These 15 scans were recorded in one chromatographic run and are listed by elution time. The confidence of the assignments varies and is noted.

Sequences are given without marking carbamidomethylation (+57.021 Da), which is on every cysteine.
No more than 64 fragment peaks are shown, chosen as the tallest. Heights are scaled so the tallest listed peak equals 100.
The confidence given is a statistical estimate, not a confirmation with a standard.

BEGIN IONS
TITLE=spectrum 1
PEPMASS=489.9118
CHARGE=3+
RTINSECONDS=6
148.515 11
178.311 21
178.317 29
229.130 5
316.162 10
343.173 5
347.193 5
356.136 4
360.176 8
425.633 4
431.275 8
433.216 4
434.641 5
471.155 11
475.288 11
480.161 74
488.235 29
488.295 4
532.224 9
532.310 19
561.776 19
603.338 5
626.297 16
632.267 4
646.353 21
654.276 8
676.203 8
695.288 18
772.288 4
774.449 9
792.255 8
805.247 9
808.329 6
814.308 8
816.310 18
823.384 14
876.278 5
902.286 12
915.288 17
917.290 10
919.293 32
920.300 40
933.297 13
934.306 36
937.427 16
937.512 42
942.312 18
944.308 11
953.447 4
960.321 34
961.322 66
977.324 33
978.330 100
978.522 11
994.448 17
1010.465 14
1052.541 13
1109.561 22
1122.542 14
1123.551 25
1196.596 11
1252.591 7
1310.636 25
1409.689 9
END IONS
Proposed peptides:
1) TVEKGNKYDGSNR [0.99]
Precursor mass error: +1.5 ppm; Bond coverage: 11 of 12; Neutral mass: 1466.714 Da
Ions assigned: c(3) = 347.19, z(3) = 360.18, y(4) = 433.22, c(4) = 475.29, z(5) = 532.22, c(5) = 532.31, z(10) 2+ = 561.78, z(11) 2+ = 626.30, c(6) = 646.35, z(6) = 695.29, c(7) = 774.45, z(7) = 823.38, z(8) = 937.43, c(8) = 937.51, y(8) = 953.45, z(9) = 994.45, y(9) = 1010.47, c(9) = 1052.54, c(10) = 1109.56, z(10) = 1122.54, z(10)+H = 1123.55, c(11) = 1196.60, z(11)+H = 1252.59, c(12) = 1310.64

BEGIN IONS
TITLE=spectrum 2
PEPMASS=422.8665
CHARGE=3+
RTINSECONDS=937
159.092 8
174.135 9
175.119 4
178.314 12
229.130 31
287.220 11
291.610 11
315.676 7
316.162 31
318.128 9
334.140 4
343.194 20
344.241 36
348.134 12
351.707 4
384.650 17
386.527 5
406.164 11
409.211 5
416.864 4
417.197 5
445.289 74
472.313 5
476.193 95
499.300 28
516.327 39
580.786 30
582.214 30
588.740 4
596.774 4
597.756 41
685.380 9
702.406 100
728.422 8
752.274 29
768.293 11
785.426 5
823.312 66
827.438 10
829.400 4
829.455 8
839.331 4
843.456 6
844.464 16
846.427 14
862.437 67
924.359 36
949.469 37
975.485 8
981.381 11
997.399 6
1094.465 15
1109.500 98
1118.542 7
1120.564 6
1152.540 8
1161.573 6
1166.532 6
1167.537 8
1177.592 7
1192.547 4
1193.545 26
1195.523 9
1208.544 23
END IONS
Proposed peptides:
1) RLGTAWCSCR [0.99]
Precursor mass error: +1.5 ppm; Bond coverage: 9 of 9; Neutral mass: 1265.578 Da
Ions assigned: imm(W) = 159.09, c(1) = 174.14, y(1) = 175.12, c(2) = 287.22, y(4) 2+ = 291.61, b(6) 2+ = 343.19, c(3) = 344.24, c(6) 2+ = 351.71, y(5) 2+ = 384.65, z(3) = 406.16, p-H2O 3+ = 416.86, p-H2O 3+ isotope = 417.20, c(4) = 445.29, b(5) = 499.30, c(5) = 516.33, y(4) = 582.21, b(6) = 685.38, c(6) = 702.41, z(5) = 752.27, y(5) = 768.29, z(6) = 823.31, y(6) = 839.33, c(7) = 862.44, z(7) = 924.36, c(8) = 949.47, z(8) = 981.38, y(8) = 997.40, z(9) = 1094.47, c(9) = 1109.50

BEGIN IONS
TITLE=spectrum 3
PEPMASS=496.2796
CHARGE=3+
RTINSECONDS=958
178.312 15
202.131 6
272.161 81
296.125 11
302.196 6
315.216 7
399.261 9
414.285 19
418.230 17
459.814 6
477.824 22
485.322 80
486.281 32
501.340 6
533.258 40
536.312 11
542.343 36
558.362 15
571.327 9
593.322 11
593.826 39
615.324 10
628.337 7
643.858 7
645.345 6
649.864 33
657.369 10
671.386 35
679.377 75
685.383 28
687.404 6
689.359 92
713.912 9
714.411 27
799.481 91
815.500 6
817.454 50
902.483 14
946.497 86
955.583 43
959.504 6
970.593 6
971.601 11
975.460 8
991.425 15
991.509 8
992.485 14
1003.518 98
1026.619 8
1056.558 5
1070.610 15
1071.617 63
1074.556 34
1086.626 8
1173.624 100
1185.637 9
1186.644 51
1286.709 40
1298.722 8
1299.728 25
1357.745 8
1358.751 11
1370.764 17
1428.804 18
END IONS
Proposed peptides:
1) TALDDRKEGAVLAK [0.99]
Precursor mass error: +1.3 ppm; Bond coverage: 13 of 13; Neutral mass: 1485.817 Da
Ions assigned: z(2) = 202.13, c(3)-H = 302.20, z(3) = 315.22, z(4) = 414.29, c(4) = 418.23, z(5) = 485.32, y(5) = 501.34, c(5) = 533.26, z(6) = 542.34, y(6) = 558.36, z(11) 2+ = 593.32, c(12) 2+ = 643.86, z(12) 2+ = 649.86, z(7) = 671.39, c(13) 2+ = 679.38, z(13) 2+ = 685.38, y(7) = 687.40, c(6) = 689.36, z(8) = 799.48, y(8) = 815.50, c(7) = 817.45, c(8) = 946.50, z(9) = 955.58, y(9) = 971.60, c(9) = 1003.52, z(10) = 1070.61, z(10)+H = 1071.62, c(10) = 1074.56, y(10) = 1086.63, c(11) = 1173.62, z(11) = 1185.64, z(11)+H = 1186.64, c(12) = 1286.71, z(12) = 1298.72, z(12)+H = 1299.73, c(13) = 1357.75, c(13) isotope = 1358.75, z(13)+H = 1370.76

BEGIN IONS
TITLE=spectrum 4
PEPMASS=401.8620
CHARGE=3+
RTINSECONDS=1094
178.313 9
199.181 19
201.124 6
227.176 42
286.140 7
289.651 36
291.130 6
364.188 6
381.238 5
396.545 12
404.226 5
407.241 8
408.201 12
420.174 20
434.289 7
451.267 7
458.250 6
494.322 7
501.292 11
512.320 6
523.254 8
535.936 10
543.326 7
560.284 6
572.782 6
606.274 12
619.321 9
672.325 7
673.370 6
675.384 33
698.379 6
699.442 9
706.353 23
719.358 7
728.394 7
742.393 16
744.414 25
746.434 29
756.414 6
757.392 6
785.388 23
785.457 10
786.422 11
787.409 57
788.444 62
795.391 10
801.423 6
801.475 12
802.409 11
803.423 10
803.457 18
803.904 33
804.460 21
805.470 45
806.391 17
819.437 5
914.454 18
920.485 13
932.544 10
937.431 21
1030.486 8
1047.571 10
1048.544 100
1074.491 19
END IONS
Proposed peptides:
1) ASDESVLSMHK [0.90]
Precursor mass error: +3.3 ppm; Bond coverage: 9 of 10; Neutral mass: 1202.564 Da
Ions assigned: c(3) = 291.13, c(4) = 420.17, y(9) 2+ = 523.25, c(6) = 606.27, z(6) = 698.38, c(7) = 719.36, z(7)+H = 786.42, y(7) = 801.42, c(8) = 806.39, z(8) = 914.45, c(9) = 937.43, z(9)+H = 1030.49, c(10) = 1074.49

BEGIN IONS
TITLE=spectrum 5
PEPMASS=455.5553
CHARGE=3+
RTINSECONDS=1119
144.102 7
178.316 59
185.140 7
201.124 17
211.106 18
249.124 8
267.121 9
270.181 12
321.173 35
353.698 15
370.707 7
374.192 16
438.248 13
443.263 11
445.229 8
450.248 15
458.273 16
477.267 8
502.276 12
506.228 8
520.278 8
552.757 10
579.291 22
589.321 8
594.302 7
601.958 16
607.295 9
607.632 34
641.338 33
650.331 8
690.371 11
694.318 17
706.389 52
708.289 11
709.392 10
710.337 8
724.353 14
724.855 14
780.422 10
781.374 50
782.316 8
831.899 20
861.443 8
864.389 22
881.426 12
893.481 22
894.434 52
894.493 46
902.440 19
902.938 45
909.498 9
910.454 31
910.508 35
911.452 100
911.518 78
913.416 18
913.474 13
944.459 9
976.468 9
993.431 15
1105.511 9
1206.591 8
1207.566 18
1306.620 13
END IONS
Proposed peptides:
1) LMEDSDRETLR [0.90]
Precursor mass error: +2.8 ppm; Bond coverage: 6 of 10; Neutral mass: 1363.644 Da
Ions assigned: z(4) = 502.28, c(4) = 506.23, z(9) 2+ = 552.76, c(6) = 708.29, z(7)+H = 861.44, c(7) = 864.39, z(8)+H = 976.47, c(8) = 993.43, z(9)+H = 1105.51, c(10) = 1207.57

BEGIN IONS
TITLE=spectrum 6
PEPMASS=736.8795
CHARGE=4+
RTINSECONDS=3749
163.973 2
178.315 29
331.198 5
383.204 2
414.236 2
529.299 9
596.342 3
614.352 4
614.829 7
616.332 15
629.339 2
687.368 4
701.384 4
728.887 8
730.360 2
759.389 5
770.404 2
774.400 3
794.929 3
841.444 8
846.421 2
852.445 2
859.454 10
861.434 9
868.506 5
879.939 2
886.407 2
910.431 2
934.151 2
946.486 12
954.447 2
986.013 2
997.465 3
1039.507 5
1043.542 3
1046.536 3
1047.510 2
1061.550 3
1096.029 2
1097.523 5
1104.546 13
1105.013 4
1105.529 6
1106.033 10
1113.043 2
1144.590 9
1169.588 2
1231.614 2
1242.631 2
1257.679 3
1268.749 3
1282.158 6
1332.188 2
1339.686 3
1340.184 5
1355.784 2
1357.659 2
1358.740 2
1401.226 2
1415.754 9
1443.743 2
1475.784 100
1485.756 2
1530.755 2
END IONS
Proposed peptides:
1) EHVKPLFNMEDKICLVNDPRPQHK [0.90]
Precursor mass error: +1.4 ppm; Bond coverage: 9 of 23; Neutral mass: 2943.489 Da
Ions assigned: c(3) = 383.20, z(13) 2+ = 794.93, z(14) 2+ = 852.45, y(7)-H2O = 859.45, c(7) = 868.51, c(14) 2+ = 879.94, c(16) 2+ = 986.01, z(17) 2+ = 1039.51, y(17) 2+ = 1047.51, z(18) 2+ = 1113.04, z(19) 2+ = 1169.59, c(10) = 1242.63, z(21) 2+ = 1282.16, c(11) = 1357.66, c(12) = 1485.76

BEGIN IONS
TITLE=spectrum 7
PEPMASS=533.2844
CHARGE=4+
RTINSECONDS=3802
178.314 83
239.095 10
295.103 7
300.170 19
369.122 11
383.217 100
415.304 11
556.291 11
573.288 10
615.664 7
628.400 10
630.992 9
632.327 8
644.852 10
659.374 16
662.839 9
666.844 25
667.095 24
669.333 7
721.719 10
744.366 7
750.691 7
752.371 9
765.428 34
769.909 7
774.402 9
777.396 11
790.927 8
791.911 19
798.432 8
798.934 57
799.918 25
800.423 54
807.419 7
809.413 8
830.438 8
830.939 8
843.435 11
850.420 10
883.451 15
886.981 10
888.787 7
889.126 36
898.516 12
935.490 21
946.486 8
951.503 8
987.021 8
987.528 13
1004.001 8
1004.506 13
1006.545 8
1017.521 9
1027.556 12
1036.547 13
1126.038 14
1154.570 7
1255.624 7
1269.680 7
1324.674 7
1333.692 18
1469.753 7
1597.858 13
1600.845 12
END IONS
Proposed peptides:
1) LMRPLGPSGGPAHELELEAR [0.90]
Precursor mass error: +1.6 ppm; Bond coverage: 7 of 19; Neutral mass: 2129.108 Da
Ions assigned: c(5) = 628.40, c(13) 2+ = 644.85, z(15) 2+ = 752.37, c(16) 2+ = 830.44, c(16) 2+ isotope = 830.94, z(7) = 843.44, c(17) 2+ = 886.98, z(18) 2+ = 935.49, c(18) 2+ = 951.50, c(19) 2+ = 987.02, c(19) 2+ isotope = 987.53

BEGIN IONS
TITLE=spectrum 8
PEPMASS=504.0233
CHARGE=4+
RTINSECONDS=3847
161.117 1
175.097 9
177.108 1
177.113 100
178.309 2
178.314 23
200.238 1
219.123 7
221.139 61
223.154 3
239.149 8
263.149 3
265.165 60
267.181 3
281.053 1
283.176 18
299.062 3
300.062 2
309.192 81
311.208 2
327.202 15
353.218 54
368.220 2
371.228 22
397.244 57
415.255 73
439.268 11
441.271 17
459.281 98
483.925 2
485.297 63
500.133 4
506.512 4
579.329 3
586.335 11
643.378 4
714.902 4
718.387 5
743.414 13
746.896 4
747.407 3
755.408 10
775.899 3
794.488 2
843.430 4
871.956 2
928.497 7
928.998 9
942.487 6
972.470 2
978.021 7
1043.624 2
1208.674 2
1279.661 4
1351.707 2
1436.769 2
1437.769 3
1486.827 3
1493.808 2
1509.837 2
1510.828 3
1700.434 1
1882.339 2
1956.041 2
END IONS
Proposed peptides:
1) IHPVDRLPPELGSGCPLR [0.90]
Precursor mass error: +0.8 ppm; Bond coverage: 10 of 17; Neutral mass: 2012.064 Da
Ions assigned: a(2) = 223.15, c(6) 2+ = 368.22, c(5) = 579.33, c(10) 2+ = 586.34, c(13) 2+ = 714.90, c(14) 2+ = 743.41, z(14) 2+ = 775.90, z(8) = 843.43, c(16) 2+ = 871.96, c(17) 2+ = 928.50, c(17) 2+ isotope = 929.00, z(17) 2+ = 942.49, z(9) = 972.47, z(12) = 1279.66, z(13)+H = 1436.77

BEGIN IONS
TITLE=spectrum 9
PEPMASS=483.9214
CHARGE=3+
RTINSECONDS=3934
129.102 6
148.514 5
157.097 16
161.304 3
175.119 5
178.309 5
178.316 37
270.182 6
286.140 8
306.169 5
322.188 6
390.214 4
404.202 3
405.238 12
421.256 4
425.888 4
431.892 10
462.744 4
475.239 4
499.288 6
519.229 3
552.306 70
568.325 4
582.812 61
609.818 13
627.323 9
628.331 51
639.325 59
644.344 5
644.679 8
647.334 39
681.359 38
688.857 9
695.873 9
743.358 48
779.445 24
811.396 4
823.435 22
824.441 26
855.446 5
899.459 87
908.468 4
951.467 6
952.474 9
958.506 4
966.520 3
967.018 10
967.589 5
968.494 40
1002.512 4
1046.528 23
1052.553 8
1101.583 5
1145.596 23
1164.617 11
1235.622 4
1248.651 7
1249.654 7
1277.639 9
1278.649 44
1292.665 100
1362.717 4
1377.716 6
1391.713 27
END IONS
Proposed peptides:
1) GVEPVEDRFVFR [0.99]
Precursor mass error: +0.8 ppm; Bond coverage: 10 of 11; Neutral mass: 1448.742 Da
Ions assigned: a(2) = 129.10, b(2) = 157.10, y(1) = 175.12, b(3) = 286.14, z(2) = 306.17, y(2) = 322.19, z(3) = 405.24, y(3) = 421.26, y(10) 3+ = 431.89, c(5) = 499.29, z(4) = 552.31, y(4) = 568.33, y(9) 2+ = 582.81, c(6)-H = 627.32, c(6) = 628.33, z(10) 2+ = 639.33, y(10) 2+ = 647.33, z(11) 2+ = 688.86, c(7) = 743.36, z(6) = 823.44, z(6)+H = 824.44, c(8) = 899.46, y(7)-NH3 = 951.47, z(7) = 952.47, y(7) = 968.49, c(9) = 1046.53, z(8)+H = 1052.55, c(10) = 1145.60, y(9) = 1164.62, z(10) = 1277.64, z(10)+H = 1278.65, c(11) = 1292.67, z(11)+H = 1377.72

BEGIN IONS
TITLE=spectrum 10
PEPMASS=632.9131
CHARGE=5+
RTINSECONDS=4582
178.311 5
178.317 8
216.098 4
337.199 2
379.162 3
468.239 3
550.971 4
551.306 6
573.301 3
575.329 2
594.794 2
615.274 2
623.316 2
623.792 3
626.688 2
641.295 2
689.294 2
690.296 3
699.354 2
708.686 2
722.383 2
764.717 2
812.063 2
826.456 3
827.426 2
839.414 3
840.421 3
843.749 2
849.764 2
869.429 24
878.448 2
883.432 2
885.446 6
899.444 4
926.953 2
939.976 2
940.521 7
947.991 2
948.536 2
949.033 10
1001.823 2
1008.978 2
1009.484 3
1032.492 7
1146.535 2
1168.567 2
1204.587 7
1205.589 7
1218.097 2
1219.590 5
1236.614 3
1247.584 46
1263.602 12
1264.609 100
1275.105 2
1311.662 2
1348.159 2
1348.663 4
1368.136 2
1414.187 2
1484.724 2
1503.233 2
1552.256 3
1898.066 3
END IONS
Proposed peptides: unassigned
Neutral mass: 3159.529 Da

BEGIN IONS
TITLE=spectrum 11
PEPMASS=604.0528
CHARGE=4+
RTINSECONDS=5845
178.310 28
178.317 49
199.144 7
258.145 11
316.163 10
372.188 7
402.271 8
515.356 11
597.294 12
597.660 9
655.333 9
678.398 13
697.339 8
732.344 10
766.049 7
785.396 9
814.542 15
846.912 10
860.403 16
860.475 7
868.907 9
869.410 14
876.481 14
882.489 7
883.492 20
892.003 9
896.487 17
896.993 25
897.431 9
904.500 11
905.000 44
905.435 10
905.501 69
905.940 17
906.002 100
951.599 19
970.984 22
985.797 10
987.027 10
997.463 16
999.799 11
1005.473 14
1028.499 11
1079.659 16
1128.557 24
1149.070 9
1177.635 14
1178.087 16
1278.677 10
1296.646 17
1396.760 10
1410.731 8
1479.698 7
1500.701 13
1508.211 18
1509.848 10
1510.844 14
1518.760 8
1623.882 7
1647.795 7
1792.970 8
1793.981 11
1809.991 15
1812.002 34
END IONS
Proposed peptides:
1) TLWLFDIDRDPEERHDLSR [0.90]
Precursor mass error: -0.1 ppm; Bond coverage: 9 of 18; Neutral mass: 2412.182 Da
Ions assigned: c(5) = 678.40, z(11) 2+ = 697.34, z(18) 3+ = 766.05, z(14) 2+ = 868.91, z(14) 2+ isotope = 869.41, c(7)-H = 905.50, c(15) 2+ = 970.98, c(16) 2+ = 1028.50, c(18) 2+ = 1128.56, c(9) = 1177.64, c(12) = 1518.76, c(13) = 1647.80

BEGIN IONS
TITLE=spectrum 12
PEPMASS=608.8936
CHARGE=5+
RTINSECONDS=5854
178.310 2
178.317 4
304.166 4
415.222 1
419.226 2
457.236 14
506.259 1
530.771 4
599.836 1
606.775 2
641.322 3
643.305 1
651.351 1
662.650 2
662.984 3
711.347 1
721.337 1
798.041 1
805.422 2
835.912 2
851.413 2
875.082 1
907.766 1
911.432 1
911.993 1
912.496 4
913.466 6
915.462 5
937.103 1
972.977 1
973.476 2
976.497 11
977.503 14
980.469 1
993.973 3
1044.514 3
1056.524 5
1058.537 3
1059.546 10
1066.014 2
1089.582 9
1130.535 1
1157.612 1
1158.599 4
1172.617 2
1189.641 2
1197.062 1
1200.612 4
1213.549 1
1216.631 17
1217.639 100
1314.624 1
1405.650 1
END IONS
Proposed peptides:
1) SKEGSIWNHQPCFLKDWEMHVHFK [0.90]
Precursor mass error: +1.4 ppm; Bond coverage: 14 of 23; Neutral mass: 3039.432 Da
Ions assigned: z(3) = 415.22, c(4) = 419.23, c(5) = 506.26, z(9) 2+ = 606.78, c(11) 2+ = 641.32, b(16) 3+ = 643.31, z(5) = 651.35, z(15) 3+ = 662.65, z(15) 3+ isotope = 662.98, c(12) 2+ = 721.34, c(7) = 805.42, c(14) 2+ = 851.41, z(20) 3+ = 875.08, z(7) = 911.43, c(15) 2+ = 915.46, z(22) 3+ = 937.10, c(16) 2+ = 972.98, c(16) 2+ isotope = 973.48, c(9) = 1056.52, c(17) 2+ = 1066.01, c(18) 2+ = 1130.54, z(9)+H = 1213.55

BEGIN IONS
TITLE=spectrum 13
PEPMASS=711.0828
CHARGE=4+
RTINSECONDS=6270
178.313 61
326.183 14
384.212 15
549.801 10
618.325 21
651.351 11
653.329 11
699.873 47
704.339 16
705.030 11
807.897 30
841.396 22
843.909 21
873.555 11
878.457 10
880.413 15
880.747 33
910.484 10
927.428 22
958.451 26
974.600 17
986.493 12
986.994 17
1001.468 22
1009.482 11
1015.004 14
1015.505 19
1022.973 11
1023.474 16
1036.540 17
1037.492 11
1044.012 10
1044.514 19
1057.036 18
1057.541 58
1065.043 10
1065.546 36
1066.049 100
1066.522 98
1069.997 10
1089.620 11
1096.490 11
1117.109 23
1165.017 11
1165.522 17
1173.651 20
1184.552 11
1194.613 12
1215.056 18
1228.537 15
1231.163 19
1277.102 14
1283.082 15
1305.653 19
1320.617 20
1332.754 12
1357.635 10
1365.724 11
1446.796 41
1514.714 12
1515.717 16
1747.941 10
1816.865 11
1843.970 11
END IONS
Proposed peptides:
1) EGSIWNHQPCFLKDWEM(ox)HVHFK [0.90]
Precursor mass error: +2.4 ppm; Bond coverage: 9 of 21; Neutral mass: 2840.302 Da
Ions assigned: z(5) = 651.35, c(6) = 704.34, c(13) 2+ = 807.90, c(7) = 841.40, z(20) 3+ = 880.41, z(20) 3+ isotope = 880.75, z(7) = 927.43, c(15) 2+ = 958.45, z(15) 2+ = 1001.47, y(15) 2+ = 1009.48, c(16) 2+ = 1022.97, c(16) 2+ isotope = 1023.47, z(16) 2+ = 1070.00, c(17) 2+ = 1096.49, c(18) 2+ = 1165.02, c(18) 2+ isotope = 1165.52, z(9) = 1228.54, c(20) 2+ = 1283.08, z(10)+H = 1357.64

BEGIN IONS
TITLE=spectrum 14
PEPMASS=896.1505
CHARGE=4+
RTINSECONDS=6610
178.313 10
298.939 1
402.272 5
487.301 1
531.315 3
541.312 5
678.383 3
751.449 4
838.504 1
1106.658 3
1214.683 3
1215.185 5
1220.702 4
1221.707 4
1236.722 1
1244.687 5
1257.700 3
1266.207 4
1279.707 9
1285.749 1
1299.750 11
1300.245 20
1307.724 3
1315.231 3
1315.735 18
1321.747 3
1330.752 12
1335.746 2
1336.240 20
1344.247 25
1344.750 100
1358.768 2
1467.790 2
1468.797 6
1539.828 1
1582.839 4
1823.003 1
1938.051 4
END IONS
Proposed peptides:
1) HMHFDGTDYGTLLSQQM(ox)GM(ox)VYALDHDPVENK [0.20]
2) HM(ox)HFDGTDYGTLLSQQMGM(ox)VYALDHDPVENK [0.20]
3) HM(ox)HFDGTDYGTLLSQQM(ox)GMVYALDHDPVENK [0.20]
Neutral mass: 3580.573 Da
Ions assigned (best match): -

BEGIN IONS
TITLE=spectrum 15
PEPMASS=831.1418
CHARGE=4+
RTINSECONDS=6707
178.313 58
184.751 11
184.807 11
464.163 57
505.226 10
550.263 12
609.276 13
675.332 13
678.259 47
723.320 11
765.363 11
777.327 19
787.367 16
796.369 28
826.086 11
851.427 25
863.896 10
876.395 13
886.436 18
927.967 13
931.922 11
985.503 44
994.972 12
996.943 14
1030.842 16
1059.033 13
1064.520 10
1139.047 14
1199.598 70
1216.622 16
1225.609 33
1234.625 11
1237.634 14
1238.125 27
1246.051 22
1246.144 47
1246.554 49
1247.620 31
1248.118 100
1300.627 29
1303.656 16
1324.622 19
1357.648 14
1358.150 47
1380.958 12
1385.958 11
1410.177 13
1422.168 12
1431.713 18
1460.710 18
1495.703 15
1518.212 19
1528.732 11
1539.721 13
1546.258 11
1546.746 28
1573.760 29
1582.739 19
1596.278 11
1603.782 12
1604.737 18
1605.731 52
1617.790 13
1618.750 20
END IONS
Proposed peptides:
1) VDGDTLGFPPLTTEHSGIYVCHVSNEFSSR [0.90]
Precursor mass error: -0.8 ppm; Bond coverage: 11 of 29; Neutral mass: 3320.538 Da
Ions assigned: c(5) = 505.23, z(5) = 609.28, c(7) = 675.33, z(6) = 723.32, b(8)-H2O = 787.37, c(18) 2+ = 927.97, z(16) 2+ = 931.92, c(20) 2+ = 1059.03, c(21) 2+ = 1139.05, c(24) 2+ = 1300.63, z(23) 2+ = 1324.62, c(25) 2+ = 1357.65, c(26) 2+ = 1422.17, c(27) 2+ = 1495.70, c(29) 2+ = 1582.74

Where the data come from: The material is from Homo sapiens. Protease used: trypsin. Which fragmentation method? EThcD.